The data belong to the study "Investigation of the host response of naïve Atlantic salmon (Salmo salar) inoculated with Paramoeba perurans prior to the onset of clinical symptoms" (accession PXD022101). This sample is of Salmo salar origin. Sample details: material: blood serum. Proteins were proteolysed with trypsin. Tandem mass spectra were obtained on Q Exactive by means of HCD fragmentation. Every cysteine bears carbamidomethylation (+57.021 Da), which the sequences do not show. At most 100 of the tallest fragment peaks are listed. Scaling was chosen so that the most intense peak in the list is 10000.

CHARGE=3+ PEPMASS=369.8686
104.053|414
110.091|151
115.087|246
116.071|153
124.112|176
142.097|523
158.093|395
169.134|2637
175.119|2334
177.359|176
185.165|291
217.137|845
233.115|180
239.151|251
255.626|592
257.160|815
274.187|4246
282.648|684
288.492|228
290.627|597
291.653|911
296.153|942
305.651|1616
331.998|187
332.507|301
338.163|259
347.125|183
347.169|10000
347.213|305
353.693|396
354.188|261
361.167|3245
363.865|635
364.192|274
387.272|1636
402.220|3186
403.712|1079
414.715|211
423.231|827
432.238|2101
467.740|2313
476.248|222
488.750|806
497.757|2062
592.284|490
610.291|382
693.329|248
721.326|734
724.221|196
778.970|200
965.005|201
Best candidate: LMPIVEIVR, carrying a calcium ion in place of two protons (+37.947 Da) at an undetermined site (90%)
Measured neutral mass: 1106.584 Da
Peak labels: y1 +R 175.119; y2 +V 274.187; y3 +I 387.272; y7^2 432.238; y7^3 288.492; y8^2 +M 497.757; b6 721.326; y1-NH3 158.093; y2-NH3 257.160; y7-H2O^2 423.231; y8-H2O^2 488.750; a2 217.137; a6 693.329; precursor-H2O^3 363.865; precursor-NH3^3 364.192; immonium M 104.053